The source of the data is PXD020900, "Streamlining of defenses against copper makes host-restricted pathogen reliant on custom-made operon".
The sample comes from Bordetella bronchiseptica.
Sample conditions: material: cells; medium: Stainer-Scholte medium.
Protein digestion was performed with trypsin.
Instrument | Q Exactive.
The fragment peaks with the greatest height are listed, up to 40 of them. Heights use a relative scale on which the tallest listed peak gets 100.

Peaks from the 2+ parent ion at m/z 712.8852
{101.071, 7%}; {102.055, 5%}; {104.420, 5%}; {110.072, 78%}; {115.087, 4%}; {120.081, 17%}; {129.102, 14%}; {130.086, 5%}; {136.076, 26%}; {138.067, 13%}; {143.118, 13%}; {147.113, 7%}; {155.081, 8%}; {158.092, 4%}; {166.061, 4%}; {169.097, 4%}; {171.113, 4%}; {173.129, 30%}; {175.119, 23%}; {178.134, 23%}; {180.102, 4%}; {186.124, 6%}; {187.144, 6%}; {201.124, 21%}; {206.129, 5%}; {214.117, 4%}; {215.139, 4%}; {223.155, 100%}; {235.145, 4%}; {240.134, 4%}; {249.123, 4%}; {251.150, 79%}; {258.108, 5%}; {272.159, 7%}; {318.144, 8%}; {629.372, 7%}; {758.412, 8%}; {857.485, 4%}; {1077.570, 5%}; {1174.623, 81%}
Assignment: HLPGYVEQAAALR (0.99)
Formula: C64H101N19O18 | Error: -0.9 ppm | Backbone bonds with an ion: 6 of 12 | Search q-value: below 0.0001 | Organism: Bordetella bronchiseptica | Precursor neutral mass: 1423.756 Da | Order taken from the database: H1-L2, G4-Y5, Q8-L12
Ions assigned:
a2 223.155
y11 1174.623
b2 251.150
Imm-H 110.072
Imm-Y 136.076
y1 175.119
PG internal 155.081
PGY internal 318.144
y7 758.412
y6 629.372
Imm-Q 101.071
y10 1077.570
EQ internal 258.108
Imm-E 102.055
y8 857.485
AAA internal 214.117
y1-NH3 158.092